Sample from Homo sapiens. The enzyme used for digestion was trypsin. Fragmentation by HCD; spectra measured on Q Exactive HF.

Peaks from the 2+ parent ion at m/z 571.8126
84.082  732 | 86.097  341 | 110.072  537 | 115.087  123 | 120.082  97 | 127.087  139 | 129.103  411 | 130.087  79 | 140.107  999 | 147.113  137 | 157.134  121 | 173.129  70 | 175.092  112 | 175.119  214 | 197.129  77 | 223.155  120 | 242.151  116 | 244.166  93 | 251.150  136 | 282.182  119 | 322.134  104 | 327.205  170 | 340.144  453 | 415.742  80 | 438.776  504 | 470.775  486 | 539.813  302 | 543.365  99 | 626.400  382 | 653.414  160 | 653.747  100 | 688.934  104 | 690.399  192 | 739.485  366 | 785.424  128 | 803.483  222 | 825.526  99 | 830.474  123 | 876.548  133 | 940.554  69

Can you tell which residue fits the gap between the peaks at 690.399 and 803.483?
The difference is 113.084, which corresponds to leucine or isoleucine (L/I), residue mass 113.084.

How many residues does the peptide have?
Residues: 8.

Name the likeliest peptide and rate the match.
AMHLM[+15.9949]K[+56.0262]K[+56.0262]R
Probability: 0.90
Next best: none

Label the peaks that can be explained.
ion	m/z
H immonium	110.072
y6-CH4SO++	438.776
y6++	470.775
b3	340.144
y4-CH4SO	626.400
y5-CH4SO	739.485
L/I immonium	86.097
precursor-CH4SO++	539.813
y5	803.483
y1	175.119
y4	690.399
y6-CH4SO	876.548
a2	175.092
b3-H2O	322.134
y3	543.365

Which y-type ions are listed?
y1, y3, y4, y5 and y6.

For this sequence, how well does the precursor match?
The m/z calculates to 571.8123, so the error is +0.6 ppm.